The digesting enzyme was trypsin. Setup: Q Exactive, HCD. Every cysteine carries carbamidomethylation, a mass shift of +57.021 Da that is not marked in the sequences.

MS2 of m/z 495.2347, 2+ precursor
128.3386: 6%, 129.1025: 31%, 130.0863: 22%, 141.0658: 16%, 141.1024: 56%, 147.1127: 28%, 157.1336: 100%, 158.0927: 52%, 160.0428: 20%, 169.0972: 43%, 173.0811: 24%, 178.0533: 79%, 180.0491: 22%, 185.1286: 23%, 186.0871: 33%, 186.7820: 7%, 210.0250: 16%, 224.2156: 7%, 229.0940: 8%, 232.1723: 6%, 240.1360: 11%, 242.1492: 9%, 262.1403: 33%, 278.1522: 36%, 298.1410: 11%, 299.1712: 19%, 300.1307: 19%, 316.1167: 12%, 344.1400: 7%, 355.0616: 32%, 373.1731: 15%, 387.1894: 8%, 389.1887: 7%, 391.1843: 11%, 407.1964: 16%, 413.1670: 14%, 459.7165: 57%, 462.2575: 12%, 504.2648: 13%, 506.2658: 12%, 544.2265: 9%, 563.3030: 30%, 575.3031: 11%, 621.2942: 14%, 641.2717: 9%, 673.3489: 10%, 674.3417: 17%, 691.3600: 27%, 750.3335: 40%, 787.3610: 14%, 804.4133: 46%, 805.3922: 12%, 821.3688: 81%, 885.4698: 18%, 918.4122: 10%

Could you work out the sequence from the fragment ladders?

From precursor m/z 495.2347 and charge 2+, the neutral mass comes to 988.455 Da.

Start at 19.018 (water plus a proton) and follow the y series from the C-terminus:
y1 147.1127: +128.0949 = K
y2 278.1522: +131.0395 = M
y3 407.1964: +129.0442 = E
y4 506.2658: +99.0694 = V
y5 621.2942: +115.0284 = D
y6 750.3335: +129.0393 = E
y7 821.3688: +71.0353 = A
y8 918.4122: +97.0434 = P
Beyond the last y ion, up to the whole peptide (MH+): 71.05 = A

b series read N-terminus first; origin at a proton (1.007):
b2 169.0972: +168.0899 = a mass that would fit A + P
b3 240.1360: +71.0388 = A

Calculated mass 988.454 Da; matched peptide APAEDVEMK.

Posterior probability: 0.99
Identified fragments: 129.1025 is y(1)-H2O, 130.0863 is y(1)-NH3, 141.1024 is a(2), 147.1127 is y(1), 169.0972 is b(2), 240.1360 is b(3), 278.1522 is y(2), 298.1410 is internal-PAE, 316.1167 is internal-AED, 389.1887 is y(3)-H2O, 407.1964 is y(3), 413.1670 is internal-PAED, 459.7165 is y(8)^2, 506.2658 is y(4), 621.2942 is y(5), 750.3335 is y(6), 821.3688 is y(7), 918.4122 is y(8)
Another precursor seems to contribute: AINNAIEDK [z=2] - 185.1286 is b(2), 262.1403 is y(2), 299.1712 is b(3), 391.1843 is y(3), 504.2648 is y(4), 575.3031 is y(5)